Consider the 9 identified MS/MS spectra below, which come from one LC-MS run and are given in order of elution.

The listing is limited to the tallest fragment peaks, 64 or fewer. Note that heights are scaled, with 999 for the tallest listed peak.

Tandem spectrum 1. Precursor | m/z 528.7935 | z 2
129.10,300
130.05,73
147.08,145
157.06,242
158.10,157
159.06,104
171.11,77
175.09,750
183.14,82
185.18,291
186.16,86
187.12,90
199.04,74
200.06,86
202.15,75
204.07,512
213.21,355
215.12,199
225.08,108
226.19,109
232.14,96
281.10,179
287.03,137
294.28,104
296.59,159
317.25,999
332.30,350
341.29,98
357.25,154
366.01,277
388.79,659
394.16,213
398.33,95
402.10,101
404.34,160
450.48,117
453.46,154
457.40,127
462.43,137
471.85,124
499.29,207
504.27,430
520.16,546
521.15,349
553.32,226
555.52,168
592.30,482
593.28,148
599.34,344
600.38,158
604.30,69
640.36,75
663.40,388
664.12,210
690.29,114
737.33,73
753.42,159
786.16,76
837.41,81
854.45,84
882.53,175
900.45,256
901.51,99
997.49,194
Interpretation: RPLADSLER, very strong
Mass error: +0.1 ppm
Intensity explained: 26%
Protein match: Short-chain dehydrogenase/reductase SDR (MSMEI_1041, I7G2Y6)
Observed mass: 1055.572 Da
Order not shown by the fragments: P2-L3, A4-D5
Annotated peaks: a1 = 129.10, y1-H2O = 157.06, y1 = 175.09, a2 = 226.19, y4 = 504.27, p-H2O 2+ = 520.16, b5 = 553.32, b6 = 640.36, y6 = 690.29, b7 = 753.42, a8 = 854.45, b8 = 882.53, y8 = 900.45, y8 isotope = 901.51

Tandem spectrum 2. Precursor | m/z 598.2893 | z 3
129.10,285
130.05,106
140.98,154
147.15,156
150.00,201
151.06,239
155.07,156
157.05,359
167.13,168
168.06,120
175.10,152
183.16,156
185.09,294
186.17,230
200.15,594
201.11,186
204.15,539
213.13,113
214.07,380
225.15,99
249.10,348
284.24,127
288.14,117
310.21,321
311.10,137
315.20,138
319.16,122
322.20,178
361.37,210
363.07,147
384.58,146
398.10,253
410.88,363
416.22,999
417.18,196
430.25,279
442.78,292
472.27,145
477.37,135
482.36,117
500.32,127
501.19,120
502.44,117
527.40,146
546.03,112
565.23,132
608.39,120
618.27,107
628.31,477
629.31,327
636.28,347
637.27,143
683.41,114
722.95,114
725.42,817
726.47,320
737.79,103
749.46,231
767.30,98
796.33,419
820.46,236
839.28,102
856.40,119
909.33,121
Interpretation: TM[Oxidation]AENLAHIAPPDPDGK, very strong
Mass error: -0.0 ppm
Intensity explained: 37%
Protein match: Dihydroxy-acid dehydratase (ilvD, I7FCR6)
Observed mass: 1791.846 Da
Order not shown by the fragments: T1-M2, A3-N5, L6-H8, P12-D13
Annotated peaks: y1-H2O = 129.10, y1 = 147.15, y2 = 204.15, b2 = 249.10, y3 = 319.16, y12 3+ = 410.88, y4 = 416.22, y4 isotope = 417.18, b8 2+ = 442.78, y6 = 628.31, y7 = 725.42, y7 isotope = 726.47, b14 2+ or y14 2+ = 737.79, y8 = 796.33

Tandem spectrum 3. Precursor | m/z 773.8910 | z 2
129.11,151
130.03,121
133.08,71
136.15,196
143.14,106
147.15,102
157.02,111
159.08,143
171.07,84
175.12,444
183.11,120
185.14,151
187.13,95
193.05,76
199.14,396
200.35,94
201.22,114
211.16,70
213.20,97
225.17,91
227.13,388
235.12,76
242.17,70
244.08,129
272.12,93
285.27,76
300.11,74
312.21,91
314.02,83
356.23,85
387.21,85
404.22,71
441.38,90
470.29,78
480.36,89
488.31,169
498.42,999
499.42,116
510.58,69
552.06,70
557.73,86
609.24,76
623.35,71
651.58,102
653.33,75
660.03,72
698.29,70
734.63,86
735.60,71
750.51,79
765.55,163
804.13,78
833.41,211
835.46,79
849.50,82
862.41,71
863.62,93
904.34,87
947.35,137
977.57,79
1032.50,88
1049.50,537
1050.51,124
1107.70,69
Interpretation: LLADVAEHPLPEEN, strong
Mass error: -0.0 ppm
Intensity explained: 19%
Observed mass: 1545.767 Da
Order not shown by the fragments: A3-E7, P9-L10, P11-E13
Annotated peaks: y1 = 133.08, a2 = 199.14, b2 = 227.13, y2-H2O = 244.08, y4-H2O = 470.29, y4 = 488.31, y6 = 698.29, y7 = 835.46, b8 = 849.50, y8-NH3 = 947.35

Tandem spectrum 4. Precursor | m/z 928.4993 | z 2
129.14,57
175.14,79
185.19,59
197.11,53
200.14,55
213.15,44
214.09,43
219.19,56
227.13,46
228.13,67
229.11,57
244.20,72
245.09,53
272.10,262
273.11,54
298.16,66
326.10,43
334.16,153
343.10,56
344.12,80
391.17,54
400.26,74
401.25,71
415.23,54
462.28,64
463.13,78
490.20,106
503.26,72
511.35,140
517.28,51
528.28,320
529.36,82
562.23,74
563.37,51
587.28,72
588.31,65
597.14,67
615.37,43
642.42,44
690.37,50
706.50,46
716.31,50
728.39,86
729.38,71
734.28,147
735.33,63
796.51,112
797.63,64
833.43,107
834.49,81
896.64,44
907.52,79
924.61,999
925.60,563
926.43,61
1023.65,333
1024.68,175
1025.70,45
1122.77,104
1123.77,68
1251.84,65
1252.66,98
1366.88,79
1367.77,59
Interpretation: DGVFADEVVPVSIPQRK, very strong
Mass error: +0.0 ppm
Intensity explained: 63%
Protein match: Probable acetyl-CoA acetyltransferase (MSMEG_4920, A0R1Y7)
Observed mass: 1854.984 Da
Order not shown by the fragments: D1-V3, F4-A5, P10-V11, S12-I13, P14-K17
Annotated peaks: y1-H2O = 129.14, a3 = 244.20, b3 = 272.10, a4 = 391.17, a5 = 462.28, b5 = 490.20, y4-NH3 = 511.35, y4 = 528.28, y4 isotope = 529.36, b6-H2O = 587.28, b7-H2O = 716.31, y6 = 728.39, b7 = 734.28, b7 isotope = 735.33, b8 = 833.43, y8-NH3 = 907.52, y8 = 924.61, y8 isotope = 925.60, y9 = 1023.65, y9 isotope = 1024.68, y10 = 1122.77, y10 isotope = 1123.77, y11 = 1251.84, y12 = 1366.88, y12 isotope = 1367.77

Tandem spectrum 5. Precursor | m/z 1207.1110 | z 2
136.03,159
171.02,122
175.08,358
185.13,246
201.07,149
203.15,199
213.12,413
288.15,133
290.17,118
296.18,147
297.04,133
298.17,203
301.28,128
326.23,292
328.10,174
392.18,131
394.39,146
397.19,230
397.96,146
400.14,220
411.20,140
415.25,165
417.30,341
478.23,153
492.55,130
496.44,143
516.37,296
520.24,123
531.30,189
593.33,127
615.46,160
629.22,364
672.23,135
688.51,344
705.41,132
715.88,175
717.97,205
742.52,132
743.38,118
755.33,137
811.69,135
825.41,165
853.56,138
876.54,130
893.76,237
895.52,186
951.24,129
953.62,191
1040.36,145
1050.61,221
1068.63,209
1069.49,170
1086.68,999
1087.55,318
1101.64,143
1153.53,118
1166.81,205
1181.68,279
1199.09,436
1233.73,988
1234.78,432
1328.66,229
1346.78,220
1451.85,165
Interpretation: TSDPDIYAVGDIAAAQHPLFGVR, strong
Mass error: +0.0 ppm
Intensity explained: 22%
Protein match: Ferredoxin reductase (MSMEI_3512, I7FET0)
Observed mass: 2412.207 Da
Order not shown by the fragments: T1-D5, A8-V9, G10-I12, P18-L19, F20-V22
Annotated peaks: Y immonium = 136.03, b2-H2O = 171.02, y1 = 175.08, y4 = 478.23, b5 = 516.37, b6 = 629.22, y6 = 688.51, y16 2+ = 811.69, y7 = 825.41, y8 = 953.62, y11 = 1166.81, p-NH3 2+ = 1199.09, y14 = 1451.85

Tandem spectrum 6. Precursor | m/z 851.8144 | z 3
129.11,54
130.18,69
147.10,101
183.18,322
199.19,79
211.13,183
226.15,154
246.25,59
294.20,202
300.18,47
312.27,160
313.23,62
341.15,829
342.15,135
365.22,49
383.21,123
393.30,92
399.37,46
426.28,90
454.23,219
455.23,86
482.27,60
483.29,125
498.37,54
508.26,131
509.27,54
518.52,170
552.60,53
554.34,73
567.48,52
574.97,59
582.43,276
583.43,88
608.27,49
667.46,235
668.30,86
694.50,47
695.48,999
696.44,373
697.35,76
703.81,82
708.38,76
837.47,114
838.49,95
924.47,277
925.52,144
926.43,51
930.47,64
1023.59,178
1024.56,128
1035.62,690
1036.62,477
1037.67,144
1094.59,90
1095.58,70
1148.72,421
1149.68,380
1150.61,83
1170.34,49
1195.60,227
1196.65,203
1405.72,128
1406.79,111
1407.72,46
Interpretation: RGGIVVLPQDLPITAVSETVDFVK, very strong
Mass error: -0.0 ppm
Intensity explained: 65%
Protein match: GMP reductase (guaB1, A0QYE8)
Observed mass: 2552.421 Da
Order not shown by the fragments: R1-V5, P8-D10, P12-I13, T19-V20
Annotated peaks: y1-NH3 = 130.18, y1 = 147.10, y2 = 246.25, y3 = 393.30, b5 = 483.29, y4 = 508.26, y4 isotope = 509.27, b10 2+ = 518.52, a6 = 554.34, b11 2+ = 574.97, b6 = 582.43, b6 isotope = 583.43, a7 = 667.46, y13-H2O 2+ = 694.50, b7 = 695.48, b7 isotope = 696.44, y13 2+ = 703.81, y6 = 708.38, y7 = 837.47, y8 = 924.47, y8 isotope = 925.52, y17 2+ = 930.47, y9 = 1023.59, y9 isotope = 1024.56, b10 = 1035.62, b10 isotope = 1036.62, y10 = 1094.59, y10 isotope = 1095.58, b11 = 1148.72, b11 isotope = 1149.68, y11 = 1195.60, y11 isotope = 1196.65, y13 = 1405.72, y13 isotope = 1406.79

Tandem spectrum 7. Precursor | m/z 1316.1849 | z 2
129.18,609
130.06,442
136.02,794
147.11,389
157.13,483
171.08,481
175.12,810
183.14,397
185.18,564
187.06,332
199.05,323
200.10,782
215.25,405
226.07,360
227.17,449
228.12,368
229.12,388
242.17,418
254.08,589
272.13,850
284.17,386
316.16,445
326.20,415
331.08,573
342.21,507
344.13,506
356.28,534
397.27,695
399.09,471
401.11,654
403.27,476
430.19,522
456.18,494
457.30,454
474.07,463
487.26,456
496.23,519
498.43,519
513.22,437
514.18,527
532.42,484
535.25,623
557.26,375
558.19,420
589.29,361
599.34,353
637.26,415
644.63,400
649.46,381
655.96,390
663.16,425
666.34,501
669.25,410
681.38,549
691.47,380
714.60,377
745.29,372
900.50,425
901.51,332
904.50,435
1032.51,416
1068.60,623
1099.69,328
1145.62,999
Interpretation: STTLELGAPLGEFAVLQGTAGSTGTPR, strong
Mass error: +0.0 ppm
Intensity explained: 18%
Protein match: Medium/long-chain-fatty-acid--[acyl-carrier-protein] ligase MbtM (mbtM, A0QUA1)
Observed mass: 2630.355 Da
Order not shown by the fragments: S1-L4, E5-V15, G18-T23, G24-T25
Annotated peaks: y1-H2O = 157.13, b2-H2O = 171.08, y1 = 175.12, y2 = 272.13, b4 = 403.27, y4 = 430.19, y10 = 904.50, y11 = 1032.51, y12 = 1145.62

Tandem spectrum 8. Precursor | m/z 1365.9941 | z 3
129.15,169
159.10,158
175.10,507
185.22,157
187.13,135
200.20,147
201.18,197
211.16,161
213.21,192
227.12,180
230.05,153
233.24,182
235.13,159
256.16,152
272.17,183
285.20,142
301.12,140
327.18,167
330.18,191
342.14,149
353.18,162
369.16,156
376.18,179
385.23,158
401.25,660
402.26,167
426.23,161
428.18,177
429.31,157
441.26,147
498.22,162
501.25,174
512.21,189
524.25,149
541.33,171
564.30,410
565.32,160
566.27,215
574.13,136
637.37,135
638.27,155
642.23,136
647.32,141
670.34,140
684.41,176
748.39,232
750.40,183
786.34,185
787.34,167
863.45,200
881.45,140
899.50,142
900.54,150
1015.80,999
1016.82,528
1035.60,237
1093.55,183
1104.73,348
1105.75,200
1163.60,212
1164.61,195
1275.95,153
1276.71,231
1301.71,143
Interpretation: SPEDLHAMLVAEQVSM[Oxidation]LSQTPSAFYALQTADALYPER, strong
Mass error: -0.0 ppm
Intensity explained: 33%
Observed mass: 4094.960 Da
Order not shown by the fragments: S1-P2, E3-A7, L9-V10, A11-E12, Q13-A26, T29-A30, A32-L33, P35-E36
Annotated peaks: y1 = 175.10, b2 = 185.22, y3 2+ = 201.18, y3 = 401.25, y3 isotope = 402.26, b8 2+ = 441.26, b5-H2O = 524.25, y4 = 564.30, y4 isotope = 565.32, b12 2+ = 647.32, y6 = 748.39, b7 = 750.40, y7 = 863.45, b8 = 881.45, y9 = 1035.60, b10 = 1093.55, y10 = 1163.60, y11 = 1276.71

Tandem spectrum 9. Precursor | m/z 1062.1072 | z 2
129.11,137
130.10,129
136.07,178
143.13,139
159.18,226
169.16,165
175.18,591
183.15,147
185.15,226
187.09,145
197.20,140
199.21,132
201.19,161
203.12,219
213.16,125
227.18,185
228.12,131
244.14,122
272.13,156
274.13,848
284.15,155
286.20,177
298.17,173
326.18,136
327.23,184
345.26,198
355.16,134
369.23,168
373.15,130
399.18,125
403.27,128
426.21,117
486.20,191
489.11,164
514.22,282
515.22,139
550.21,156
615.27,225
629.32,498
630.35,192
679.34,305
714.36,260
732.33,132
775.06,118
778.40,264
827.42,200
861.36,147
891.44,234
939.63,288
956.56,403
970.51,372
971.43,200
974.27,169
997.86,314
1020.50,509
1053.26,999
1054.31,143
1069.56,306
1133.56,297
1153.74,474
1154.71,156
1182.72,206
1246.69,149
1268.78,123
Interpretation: ERLDDLLDTIPLATVALVR, very strong
Mass error: +0.0 ppm
Intensity explained: 44%
Protein match: Pyridoxamine 5'-phosphate oxidase-related, FMN-binding protein (MSMEI_4848, I7G6H0)
Observed mass: 2122.200 Da
Order not shown by the fragments: T9-I10, P11-L17
Annotated peaks: y1 = 175.18, y2 = 274.13, b2 = 286.20, y3-H2O = 369.23, b3 = 399.18, a4 = 486.20, b4 = 514.22, b5 = 629.32, b5 isotope = 630.35, a6 = 714.36, a7 = 827.42, y9 = 939.63, b8 = 970.51, b8 isotope = 971.43, y18 2+ = 997.86, p-H2O 2+ = 1053.26, y11 = 1153.74, y11 isotope = 1154.71, y12 = 1268.78

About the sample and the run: The specimen is from Mycolicibacterium smegmatis. Conditions of this sample: material: whole cells; medium: Middlebrook 7H9; time: mid-exponential phase (OD600 0.8); genotype: nagA deletion mutant. Cleavage enzyme: trypsin. Run on Orbitrap Fusion. Expect fragment mass errors of up to 0.5 m/z.